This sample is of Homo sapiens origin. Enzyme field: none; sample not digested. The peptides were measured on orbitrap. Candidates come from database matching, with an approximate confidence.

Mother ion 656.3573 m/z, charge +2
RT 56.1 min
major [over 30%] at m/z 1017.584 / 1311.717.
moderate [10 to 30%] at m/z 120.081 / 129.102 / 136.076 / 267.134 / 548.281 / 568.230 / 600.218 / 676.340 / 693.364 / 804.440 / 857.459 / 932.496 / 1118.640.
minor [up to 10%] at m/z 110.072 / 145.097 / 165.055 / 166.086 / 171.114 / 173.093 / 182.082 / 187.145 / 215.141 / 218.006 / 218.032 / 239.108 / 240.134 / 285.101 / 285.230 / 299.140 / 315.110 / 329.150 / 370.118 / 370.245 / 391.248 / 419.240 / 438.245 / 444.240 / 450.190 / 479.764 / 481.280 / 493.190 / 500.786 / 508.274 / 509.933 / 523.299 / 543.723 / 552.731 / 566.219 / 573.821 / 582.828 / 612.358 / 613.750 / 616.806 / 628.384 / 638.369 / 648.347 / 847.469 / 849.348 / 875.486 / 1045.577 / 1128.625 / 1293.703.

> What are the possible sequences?
RYVEQKAGITF
Confidence: 0.99

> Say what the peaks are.
166.086 y1 +F | 267.134 y2 +T | 508.274 y5 +AGI | 419.240 b3 +RYV | 548.281 b4 +E | 676.340 b5 +Q | 804.440 b6 +K | 875.486 b7 +A | 438.245 b7²⁺ | 932.496 b8 +G | 1045.577 b9 +I | 523.299 b9²⁺ | 573.821 b10²⁺ +T | 857.459 b7-H2O | 1128.625 b10-H2O | 391.248 a3 | 648.347 a5 | 1017.584 a9 | 370.245 internal KAGI | 120.081 imm(F) | 136.076 imm(Y)

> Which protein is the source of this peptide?
ATP-dependent RNA helicase DDX50 (DDX50, Q9BQ39), residues 501 to 511.

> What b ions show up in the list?
b3, b4, b5, b6, b7, b8, b9 and b10.

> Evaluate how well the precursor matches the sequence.
Theoretical m/z 656.3564; mass error +1.3 ppm.